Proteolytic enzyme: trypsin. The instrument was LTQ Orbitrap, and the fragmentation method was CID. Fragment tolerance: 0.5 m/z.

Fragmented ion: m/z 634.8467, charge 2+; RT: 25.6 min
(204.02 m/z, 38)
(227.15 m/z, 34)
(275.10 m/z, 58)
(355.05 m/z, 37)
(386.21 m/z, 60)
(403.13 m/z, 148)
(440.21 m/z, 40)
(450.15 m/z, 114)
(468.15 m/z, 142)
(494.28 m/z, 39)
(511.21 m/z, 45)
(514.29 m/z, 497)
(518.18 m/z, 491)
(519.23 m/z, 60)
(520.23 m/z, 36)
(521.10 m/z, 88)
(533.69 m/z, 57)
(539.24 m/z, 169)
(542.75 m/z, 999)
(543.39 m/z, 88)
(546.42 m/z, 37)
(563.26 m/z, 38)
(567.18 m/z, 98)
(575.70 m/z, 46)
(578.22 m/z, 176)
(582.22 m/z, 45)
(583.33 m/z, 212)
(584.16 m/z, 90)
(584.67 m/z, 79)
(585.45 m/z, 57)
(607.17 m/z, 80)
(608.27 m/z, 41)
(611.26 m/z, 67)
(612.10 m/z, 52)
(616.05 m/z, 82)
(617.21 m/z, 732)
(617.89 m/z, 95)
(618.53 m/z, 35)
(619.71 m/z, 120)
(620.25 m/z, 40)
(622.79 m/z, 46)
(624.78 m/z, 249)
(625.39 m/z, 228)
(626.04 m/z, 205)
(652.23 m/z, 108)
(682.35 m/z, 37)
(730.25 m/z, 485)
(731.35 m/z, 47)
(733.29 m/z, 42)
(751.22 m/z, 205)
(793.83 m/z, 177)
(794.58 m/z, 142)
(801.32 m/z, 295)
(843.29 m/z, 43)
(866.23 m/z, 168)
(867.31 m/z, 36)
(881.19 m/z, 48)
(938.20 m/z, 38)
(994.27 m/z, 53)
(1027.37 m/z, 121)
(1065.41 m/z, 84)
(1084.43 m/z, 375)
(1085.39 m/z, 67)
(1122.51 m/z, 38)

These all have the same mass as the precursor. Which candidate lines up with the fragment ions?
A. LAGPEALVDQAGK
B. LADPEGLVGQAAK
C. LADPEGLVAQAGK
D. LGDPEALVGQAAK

Select A (LAGPEALVDQAGK).

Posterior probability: 0.99
Peak identities: y11++ 542.75, y6 617.21, y10++ 514.29, y5 518.18, y7 730.25, y11 1084.43, y8 801.32, precursor-H2O++ 626.04, b8 751.22, y12++ 578.22, b6 539.24, b9 866.23, y4 403.13, b5 468.15, y10 1027.37, b5-H2O 450.15, b7 652.23, b6-H2O 521.10, b11 1065.41, y11 isotope 1085.39, y5 isotope 519.23, y3 275.10, b10 994.27, y7 isotope 731.35, a6 511.21, b8-H2O 733.29, a5 440.21, y2 204.02, b12 1122.51, b9 isotope 867.31